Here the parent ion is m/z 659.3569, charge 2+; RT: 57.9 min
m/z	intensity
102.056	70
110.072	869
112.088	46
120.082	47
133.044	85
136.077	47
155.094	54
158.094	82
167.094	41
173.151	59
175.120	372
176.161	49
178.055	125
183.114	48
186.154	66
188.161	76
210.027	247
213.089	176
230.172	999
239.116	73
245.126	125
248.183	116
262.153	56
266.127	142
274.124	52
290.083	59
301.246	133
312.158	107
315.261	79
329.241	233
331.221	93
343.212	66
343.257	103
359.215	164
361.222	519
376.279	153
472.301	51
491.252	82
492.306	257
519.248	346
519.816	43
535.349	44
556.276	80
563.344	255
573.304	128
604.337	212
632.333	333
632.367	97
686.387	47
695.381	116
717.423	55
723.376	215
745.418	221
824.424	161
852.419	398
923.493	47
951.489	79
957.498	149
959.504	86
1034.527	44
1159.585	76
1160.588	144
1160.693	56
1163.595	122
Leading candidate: [TMT6plex]-EC[Carbamidomethyl]IIPDVSR (prob. 99%)
Modifications: a TMT 6/10/11-plex tag on the N-terminus and carbamidomethylation on C2
Backbone bonds with an ion: 7 of 8
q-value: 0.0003
Residues the ladder does not order: P5-D6
Annotated peaks:
102.056	70	imm E
110.072	869	?
112.088	46	imm R-NH3
120.082	47	?
133.044	85	imm C(cam)
136.077	47	?
155.094	54	?
158.094	82	y1-NH3
167.094	41	?
173.151	59	?
175.120	372	y1
176.161	49	?
178.055	125	?
183.114	48	?
186.154	66	?
188.161	76	?
210.027	247	?
213.089	176	?
230.172	999	whole tag
239.116	73	?
245.126	125	y2-NH3
248.183	116	?
262.153	56	y2
266.127	142	?
274.124	52	?
290.083	59	?
301.246	133	?
312.158	107	PDV internal
315.261	79	?
329.241	233	?
331.221	93	a1
343.212	66	y3-H2O
343.257	103	?
359.215	164	b1
361.222	519	y3
376.279	153	?
472.301	51	?
491.252	82	a2
492.306	257	?
519.248	346	b2
519.816	43	?
535.349	44	?
556.276	80	y5-NH3
563.344	255	?
573.304	128	y5
604.337	212	a3
632.333	333	b3
632.367	97	?
686.387	47	y6
695.381	116	?
717.423	55	a4
723.376	215	?
745.418	221	b4
824.424	161	?
852.419	398	?
923.493	47	?
951.489	79	?
957.498	149	b6
959.504	86	y8
1034.527	44	?
1159.585	76	?
1160.588	144	?
1160.693	56	?
1163.595	122	?

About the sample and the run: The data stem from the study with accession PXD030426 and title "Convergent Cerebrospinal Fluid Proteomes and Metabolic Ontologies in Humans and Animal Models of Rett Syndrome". Organisms in this study: Homo sapiens and Rattus norvegicus. Protein digestion was performed with trypsin. How were the spectra acquired? On Orbitrap Fusion Lumos, using HCD.